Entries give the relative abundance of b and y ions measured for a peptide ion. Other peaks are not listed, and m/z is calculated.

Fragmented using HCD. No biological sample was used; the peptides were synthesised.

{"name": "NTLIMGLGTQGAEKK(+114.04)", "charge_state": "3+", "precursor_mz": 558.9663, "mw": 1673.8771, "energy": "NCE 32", "mz_values": [131.0815, 216.0979, 261.1557, 295.1689, 329.1819, 387.7089, 389.2507, 438.2327, 442.2660, 466.7434, 518.2933, 523.2855, 551.7962, 573.3065, 589.3304, 617.3165, 630.3279, 646.3519, 673.8585, 707.8716, 730.4005, 774.4105, 875.4581, 932.4796, 1045.5636, 1102.5851, 1233.6256], "intensity_values": [5, 47, 25, 3, 38, 5, 31, 7, 15, 6, 20, 6, 8, 5, 27, 18, 7, 100, 8, 3, 4, 16, 14, 43, 4, 17, 11], "assignment": ["y1 2+", "b2", "y1", "y4 2+", "b3", "y6 2+", "y2", "y7 2+", "b4", "y8 2+", "y3", "y9 2+", "y10 2+", "b5", "y4", "y11 2+", "b6", "y5", "y12 2+", "b14 2+", "y13 2+", "y6", "y7", "y8", "y9", "y10", "y11"]}

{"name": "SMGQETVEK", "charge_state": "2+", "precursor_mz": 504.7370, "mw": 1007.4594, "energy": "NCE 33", "mz_values": [147.1128, 219.0798, 276.1554, 375.2238, 476.2715, 605.3141, 733.3727, 790.3941], "intensity_values": [64, 16, 13, 9, 15, 20, 9, 100], "assignment": ["y1", "b2", "y2", "y3", "y4", "y5", "y6", "y7"]}

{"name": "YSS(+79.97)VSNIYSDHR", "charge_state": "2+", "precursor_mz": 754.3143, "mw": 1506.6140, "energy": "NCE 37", "mz_values": [175.1190, 251.1026, 312.1779, 418.1010, 427.2048, 452.7172, 496.2332, 514.2368, 677.3002, 790.3842, 904.4272, 991.4592, 1090.5276], "intensity_values": [20, 7, 100, 4, 4, 1, 3, 16, 55, 19, 19, 44, 11], "assignment": ["y1", "b2", "y2", "b3", "y3", "y7 2+", "y8 2+", "y4", "y5", "y6", "y7", "y8", "y9"]}

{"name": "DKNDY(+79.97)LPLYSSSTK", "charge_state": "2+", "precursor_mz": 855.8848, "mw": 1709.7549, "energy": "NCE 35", "mz_values": [147.1128, 244.1292, 248.1605, 335.1925, 358.1721, 422.2245, 463.6864, 473.1991, 509.2566, 672.3199, 716.2287, 785.4039, 798.3713, 829.3128, 882.4567, 926.3655, 995.5408, 1039.4496, 1202.5129, 1238.5704, 1353.5974, 1467.6403], "intensity_values": [14, 17, 14, 15, 13, 21, 4, 7, 46, 43, 11, 6, 4, 20, 100, 2, 16, 10, 2, 7, 8, 7], "assignment": ["y1", "b2", "y2", "y3", "b3", "y4", "b7 2+", "b4", "y5", "y6", "b5", "y7", "y13 2+", "b6", "y8", "b7", "y9", "b8", "b9", "y10", "y11", "y12"]}

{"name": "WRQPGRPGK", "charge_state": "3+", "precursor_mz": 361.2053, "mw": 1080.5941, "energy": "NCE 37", "mz_values": [147.1128, 151.0972, 204.1343, 301.1870, 306.1848, 313.1639, 343.1877, 391.2144, 448.2647, 457.2881, 468.2516, 471.2463, 514.3096, 611.3624, 625.3205, 739.4210], "intensity_values": [32, 4, 45, 68, 16, 15, 100, 31, 32, 9, 14, 28, 69, 72, 20, 9], "assignment": ["y1", "y3 2+", "y2", "y3", "y6 2+", "b5 2+", "b2", "b6 2+", "y8 2+", "y4", "b8 2+", "b3", "y5", "y6", "b5", "y7"]}

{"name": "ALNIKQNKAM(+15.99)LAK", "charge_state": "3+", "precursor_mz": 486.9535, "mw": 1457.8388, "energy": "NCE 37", "mz_values": [147.1128, 185.1284, 218.1499, 331.2340, 339.2044, 396.2258, 460.2551, 478.2694, 524.3026, 540.3504, 564.8134, 580.8446, 637.8661, 677.4014, 694.4081, 791.4444, 919.5030, 1047.5979], "intensity_values": [98, 100, 78, 32, 13, 6, 9, 27, 23, 5, 6, 13, 40, 16, 7, 35, 37, 4], "assignment": ["y1", "b2", "y2", "y3", "y6 2+", "y7 2+", "y8 2+", "y4", "y9 2+", "b5", "b10 2+", "y10 2+", "y11 2+", "y6", "y12 2+", "y7", "y8", "y9"]}

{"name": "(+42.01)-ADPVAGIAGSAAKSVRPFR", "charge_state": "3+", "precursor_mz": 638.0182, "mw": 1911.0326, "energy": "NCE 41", "mz_values": [175.1190, 229.0819, 322.1874, 326.1347, 381.2245, 419.2401, 425.2031, 445.2720, 480.7905, 496.2402, 516.3091, 553.2617, 559.8251, 575.3412, 588.3358, 623.8544, 674.4097, 680.3964, 708.9072, 744.4257, 761.4417, 793.9599, 842.4863, 889.5366, 960.5737, 1031.6108, 1118.6429, 1175.6643, 1246.7015], "intensity_values": [23, 8, 1, 54, 1, 26, 15, 3, 5, 7, 6, 3, 8, 2, 29, 55, 2, 14, 66, 100, 6, 20, 9, 3, 2, 2, 1, 4, 3], "assignment": ["y1", "b2", "y2", "b3", "y6 2+", "y3", "b4", "y7 2+", "y8 2+", "b5", "y9 2+", "b6", "y10 2+", "y4", "y11 2+", "y12 2+", "y5", "y13 2+", "y14 2+", "y15 2+", "y6", "y16 2+", "y17 2+", "y7", "y8", "y9", "y10", "y11", "y12"]}

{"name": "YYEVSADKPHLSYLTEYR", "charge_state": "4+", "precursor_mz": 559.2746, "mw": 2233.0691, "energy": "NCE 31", "mz_values": [175.1190, 284.6399, 327.1339, 338.1823, 456.1765, 464.2261, 467.2249, 555.2449, 568.2725, 595.7775, 636.6548, 639.8275, 681.3566, 687.3264, 691.0092, 695.8355, 703.8750, 761.3884, 796.9070, 840.4230, 844.4199, 889.9572, 931.4520, 954.4785, 1044.5360, 1278.6477], "intensity_values": [23, 6, 26, 51, 17, 6, 34, 6, 100, 6, 6, 13, 28, 6, 9, 11, 13, 13, 13, 51, 21, 21, 34, 9, 9, 21], "assignment": ["y1", "y4 2+", "b2", "y2", "b3", "b12 3+", "y3", "b4", "y4", "b10 2+", "y16 3+", "y10 2+", "y5", "b17 3+", "y17 3+", "b12 2+", "y11 2+", "y12 2+", "y13 2+", "y14 2+", "y6", "y15 2+", "y7", "y16 2+", "y8", "y10"]}

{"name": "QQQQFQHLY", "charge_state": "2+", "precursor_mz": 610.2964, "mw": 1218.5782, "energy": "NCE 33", "mz_values": [182.0812, 257.1244, 295.1652, 385.1830, 432.2242, 463.2174, 482.2378, 513.2416, 519.7594, 560.2827, 660.3100, 707.3511, 788.3686, 835.4097, 963.4683], "intensity_values": [42, 55, 48, 27, 100, 10, 4, 5, 10, 21, 5, 49, 6, 21, 20], "assignment": ["y1", "b2", "y2", "b3", "y3", "b7 2+", "y7 2+", "b4", "b8 2+", "y4", "b5", "y5", "b6", "y6", "y7"]}

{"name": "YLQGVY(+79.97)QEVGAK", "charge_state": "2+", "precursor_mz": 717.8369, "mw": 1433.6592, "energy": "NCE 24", "mz_values": [147.1128, 218.1499, 275.1714, 277.1547, 374.2398, 405.2133, 437.6890, 462.2347, 487.2231, 503.2824, 561.3031, 579.7632, 631.3409, 636.3052, 804.3328, 874.3706, 973.4390, 1030.4604, 1061.4340, 1158.5190, 1160.5023, 1288.5609], "intensity_values": [5, 2, 16, 19, 6, 27, 2, 6, 3, 4, 9, 100, 6, 16, 2, 39, 10, 88, 2, 4, 4, 2], "assignment": ["y1", "y2", "y3", "b2", "y4", "b3", "y7 2+", "b4", "y8 2+", "y5", "b5", "y10 2+", "y6", "y11 2+", "b6", "y7", "y8", "y9", "b8", "y10", "b9", "b11"]}

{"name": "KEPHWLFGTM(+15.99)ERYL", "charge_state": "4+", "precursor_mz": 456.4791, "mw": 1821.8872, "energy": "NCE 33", "mz_values": [132.1019, 246.6319, 258.1448, 295.1652, 339.6715, 355.1976, 396.2136, 414.6996, 443.2104, 451.2664, 469.7478, 492.2565, 498.2585, 510.2504, 548.7823, 580.3090, 678.3358, 727.3444, 791.4199, 995.5098], "intensity_values": [100, 6, 6, 9, 23, 3, 28, 2, 2, 26, 12, 28, 15, 3, 9, 65, 6, 10, 6, 1], "assignment": ["y1", "b4 2+", "b2", "y2", "b5 2+", "b3", "b6 2+", "y6 2+", "y7 2+", "y3", "b7 2+", "b4", "b8 2+", "b12 3+", "b9 2+", "y4", "b5", "y5", "b6", "b8"]}

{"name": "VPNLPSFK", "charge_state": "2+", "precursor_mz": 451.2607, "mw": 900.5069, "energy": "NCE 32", "mz_values": [147.1128, 197.1284, 239.6366, 294.1812, 311.1714, 381.2133, 401.7265, 424.2554, 478.2660, 591.3501, 705.3930, 802.4457], "intensity_values": [14, 7, 3, 13, 4, 9, 100, 2, 91, 28, 50, 31], "assignment": ["y1", "b2", "y4 2+", "y2", "b3", "y3", "y7 2+", "b4", "y4", "y5", "y6", "y7"]}

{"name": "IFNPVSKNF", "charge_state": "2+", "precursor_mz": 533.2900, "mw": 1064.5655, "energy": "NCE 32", "mz_values": [166.0863, 261.1598, 280.1292, 346.1923, 375.2027, 403.2138, 408.2242, 472.2554, 476.7480, 495.2562, 571.3239, 594.3246, 658.3559, 691.3774, 805.4203, 900.4938, 952.4887], "intensity_values": [10, 66, 8, 30, 21, 9, 16, 1, 1, 40, 1, 10, 2, 100, 39, 2, 12], "assignment": ["y1", "b2", "y2", "y6 2+", "b3", "y7 2+", "y3", "b4", "y8 2+", "y4", "b5", "y5", "b6", "y6", "y7", "b8", "y8"]}